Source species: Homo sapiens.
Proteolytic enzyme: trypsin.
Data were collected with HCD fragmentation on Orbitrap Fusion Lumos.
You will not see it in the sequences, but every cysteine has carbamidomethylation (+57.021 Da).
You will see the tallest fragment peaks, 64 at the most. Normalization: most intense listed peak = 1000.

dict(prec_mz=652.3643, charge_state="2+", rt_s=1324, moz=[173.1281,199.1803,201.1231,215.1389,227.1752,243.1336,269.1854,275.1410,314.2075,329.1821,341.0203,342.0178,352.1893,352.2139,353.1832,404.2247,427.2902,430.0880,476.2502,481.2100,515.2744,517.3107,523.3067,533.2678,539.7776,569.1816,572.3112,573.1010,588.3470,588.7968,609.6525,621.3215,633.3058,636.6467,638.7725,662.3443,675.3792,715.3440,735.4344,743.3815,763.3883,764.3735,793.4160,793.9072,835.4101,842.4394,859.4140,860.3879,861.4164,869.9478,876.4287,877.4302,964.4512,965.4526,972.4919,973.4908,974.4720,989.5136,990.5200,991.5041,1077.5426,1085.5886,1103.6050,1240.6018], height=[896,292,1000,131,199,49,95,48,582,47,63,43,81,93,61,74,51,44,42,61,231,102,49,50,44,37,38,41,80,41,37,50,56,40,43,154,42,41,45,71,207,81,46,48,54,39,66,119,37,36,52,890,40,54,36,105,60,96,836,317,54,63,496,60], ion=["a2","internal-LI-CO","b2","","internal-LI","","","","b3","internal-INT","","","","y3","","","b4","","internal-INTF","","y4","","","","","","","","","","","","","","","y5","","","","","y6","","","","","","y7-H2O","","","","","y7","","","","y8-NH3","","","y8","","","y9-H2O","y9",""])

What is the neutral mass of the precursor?
1302.714 Da. Working: subtract the proton mass 1.00728 from the m/z, then multiply by 2.

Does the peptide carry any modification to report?
Yes, this peptide has a SILAC label on K11.

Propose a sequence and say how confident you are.
SLIINTFYSNK(+4.03) [99%]

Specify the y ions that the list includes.
y3, y4, y5, y6, y7, y8 and y9.

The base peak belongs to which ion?
m/z 201.1231 is labelled b2, which refers to the first 2 residues (SL), charge 1+.

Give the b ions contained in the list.
b2, b3 and b4.

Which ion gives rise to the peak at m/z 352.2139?
Peak at m/z 352.2139, assigned y3: the last 3 residues (SNK), charge 1+.